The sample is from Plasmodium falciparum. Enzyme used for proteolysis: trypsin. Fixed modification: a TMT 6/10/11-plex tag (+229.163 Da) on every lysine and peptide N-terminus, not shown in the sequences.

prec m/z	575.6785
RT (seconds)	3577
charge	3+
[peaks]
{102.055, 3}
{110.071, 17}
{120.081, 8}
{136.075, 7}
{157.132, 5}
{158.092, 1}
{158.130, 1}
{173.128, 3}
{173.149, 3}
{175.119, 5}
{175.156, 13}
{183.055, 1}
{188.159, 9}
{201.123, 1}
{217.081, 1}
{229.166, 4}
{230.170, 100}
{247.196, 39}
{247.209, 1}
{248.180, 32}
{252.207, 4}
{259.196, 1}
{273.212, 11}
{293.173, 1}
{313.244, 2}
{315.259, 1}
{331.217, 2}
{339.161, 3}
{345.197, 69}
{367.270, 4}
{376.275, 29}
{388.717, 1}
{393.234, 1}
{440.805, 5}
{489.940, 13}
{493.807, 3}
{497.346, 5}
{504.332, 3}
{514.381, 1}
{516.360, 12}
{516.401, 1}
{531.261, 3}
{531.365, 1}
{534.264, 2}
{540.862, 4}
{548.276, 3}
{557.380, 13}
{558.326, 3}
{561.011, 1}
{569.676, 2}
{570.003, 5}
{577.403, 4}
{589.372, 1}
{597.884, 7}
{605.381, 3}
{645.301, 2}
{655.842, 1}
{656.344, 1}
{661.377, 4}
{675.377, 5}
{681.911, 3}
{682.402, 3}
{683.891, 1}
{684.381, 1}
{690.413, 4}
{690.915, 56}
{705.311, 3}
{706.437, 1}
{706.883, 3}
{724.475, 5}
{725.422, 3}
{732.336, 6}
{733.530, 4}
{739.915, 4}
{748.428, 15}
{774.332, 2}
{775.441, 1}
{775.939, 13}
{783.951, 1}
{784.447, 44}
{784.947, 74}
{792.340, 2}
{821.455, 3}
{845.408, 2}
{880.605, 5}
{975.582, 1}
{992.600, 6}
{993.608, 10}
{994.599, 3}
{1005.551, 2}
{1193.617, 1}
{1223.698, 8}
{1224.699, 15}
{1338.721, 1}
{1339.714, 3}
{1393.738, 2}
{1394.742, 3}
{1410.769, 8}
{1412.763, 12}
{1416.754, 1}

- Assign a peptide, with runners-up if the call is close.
  N[Deamidated]GENSLFKK
How sure: confident, 99%

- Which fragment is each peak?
  Imm-E (102.055), Imm-F (120.081), cleaved tag (230.170), b1+ (345.197), y2++ (367.270), y1+ (376.275), y3++ (440.805), y4++ (497.346), b3+ (531.261), y5++ (540.862), p-H2O+++ (569.676), p-NH3+++ (570.003), y6-NH3++ (589.372), y6++ (597.884), b4+ (645.301), b8++ (675.377), y8-H2O++ (681.911), y8-NH3++ (682.402), y8++ (690.915), b5+ (732.336), y2+ (733.530), y3+ (880.605)

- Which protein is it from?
  Nucleoporin NUP313, putative (PF3D7_1446500, Q8IL08), residues 483 to 491.

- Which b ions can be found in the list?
  b1, b3, b4, b5 and b8.

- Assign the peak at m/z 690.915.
  Ion: y8++. m/z: 690.915. Corresponds to the last 8 residues (GENSLFKK), charge 2+.